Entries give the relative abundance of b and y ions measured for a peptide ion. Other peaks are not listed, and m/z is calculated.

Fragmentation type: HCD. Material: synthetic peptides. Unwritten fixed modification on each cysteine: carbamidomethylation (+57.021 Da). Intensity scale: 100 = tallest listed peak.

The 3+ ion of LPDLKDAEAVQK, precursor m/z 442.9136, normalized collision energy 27
1116.589: 1 (y10)
1052.562: 1 (b10)
1001.563: 2 (y9)
953.494: 1 (b9)
888.479: 5 (y8)
882.457: 1 (b8)
760.384: 12 (y7)
753.414: 1 (b7)
682.377: 1 (b6)
645.357: 5 (y6)
607.325: 100 (y11^2+)
590.814: 1 (b11^2+)
574.320: 4 (y5)
567.350: 1 (b5)
558.798: 27 (y10^2+)
526.785: 1 (b10^2+)
501.285: 19 (y9^2+)
477.251: 1 (b9^2+)
445.277: 7 (y4)
444.743: 7 (y8^2+)
441.732: 1 (b8^2+)
439.255: 1 (b4)
380.695: 1 (y7^2+)
377.211: 1 (b7^2+)
374.240: 4 (y3)
341.692: 1 (b6^2+)
326.171: 7 (b3)
323.182: 1 (y6^2+)
275.171: 5 (y2)
223.142: 1 (y4^2+)
211.144: 2 (b2)
187.624: 1 (y3^2+)
147.113: 6 (y1)

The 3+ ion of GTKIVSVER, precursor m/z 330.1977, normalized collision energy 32
702.414: 8 (y6)
589.330: 18 (y5)
586.356: 3 (b6)
499.324: 8 (b5)
490.262: 95 (y4)
403.230: 56 (y3)
400.255: 55 (b4)
304.162: 90 (y2)
287.171: 17 (b3)
175.119: 100 (y1)
159.076: 8 (b2)

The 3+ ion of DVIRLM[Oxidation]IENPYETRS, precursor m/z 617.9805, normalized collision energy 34
1108.527: 1 (y9)
1100.577: 12 (b9)
995.443: 4 (y8)
986.534: 13 (b8)
866.400: 29 (y7)
857.491: 16 (b7)
819.419: 14 (y13^2+)
762.877: 3 (y12^2+)
752.357: 86 (y6)
744.407: 44 (b6)
655.305: 42 (y5)
599.318: 1 (b10^2+)
597.372: 15 (b5)
550.792: 2 (b9^2+)
493.771: 3 (b8^2+)
492.241: 52 (y4)
484.288: 15 (b4)
433.704: 4 (y7^2+)
429.249: 4 (b7^2+)
376.682: 100 (y6^2+)
372.707: 31 (b6^2+)
363.199: 51 (y3)
328.187: 2 (b3)
328.156: 2 (y5^2+)
299.190: 7 (b5^2+)
262.151: 4 (y2)
242.648: 2 (b4^2+)
215.103: 33 (b2)
106.050: 5 (y1)